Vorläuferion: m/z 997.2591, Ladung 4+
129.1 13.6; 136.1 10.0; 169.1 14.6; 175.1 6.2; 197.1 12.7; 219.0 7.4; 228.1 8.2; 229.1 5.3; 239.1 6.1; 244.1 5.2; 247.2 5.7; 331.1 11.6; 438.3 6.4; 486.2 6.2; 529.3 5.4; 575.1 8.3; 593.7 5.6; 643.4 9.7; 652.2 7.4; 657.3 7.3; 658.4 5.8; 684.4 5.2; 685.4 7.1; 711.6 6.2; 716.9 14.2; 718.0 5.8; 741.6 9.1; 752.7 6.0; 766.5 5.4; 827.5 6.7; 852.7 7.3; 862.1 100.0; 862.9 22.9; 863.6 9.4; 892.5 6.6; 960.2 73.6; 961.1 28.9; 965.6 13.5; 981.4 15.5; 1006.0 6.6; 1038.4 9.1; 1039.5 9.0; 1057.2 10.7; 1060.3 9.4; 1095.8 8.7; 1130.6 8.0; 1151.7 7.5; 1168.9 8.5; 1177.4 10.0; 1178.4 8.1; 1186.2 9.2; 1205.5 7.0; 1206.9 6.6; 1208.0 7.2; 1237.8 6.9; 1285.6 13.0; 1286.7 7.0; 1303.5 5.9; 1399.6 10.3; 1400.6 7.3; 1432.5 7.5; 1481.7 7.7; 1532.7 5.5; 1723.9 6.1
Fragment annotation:
- 129.1: y1-H2O+
- 136.1: immonium Y
- 219.0: a2+
- 247.2: b2+
- 331.1: y3+
- 643.4: b11-H2O++
- 657.3: y6+
- 716.9: b12++
- 741.6: y14++
- 766.5: b13++
- 827.5: y8+
- 862.1: y17++
- 960.2: y19++
- 1038.4: y21++
- 1095.8: y22++
- 1177.4: y23++
- 1237.8: y12+
- 1285.6: b11-H2O+
- 1303.5: b11+
- 1432.5: b12+
- 1481.7: y14+
What it could be: {"FVPREEGPYEVEVTYDGVPVPGSPFPLEAVAPTKPSK with an M+1 precursor": "very low, 30%", "other": "medium, 70%"}
Measured neutral mass: 3985.007 Da (M+1 peak)

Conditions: Digested with trypsin. The peptide ions were fragmented by HCD; the mass spectrometer was Orbitrap Fusion. Expect fragment mass errors of up to 0.5 m/z.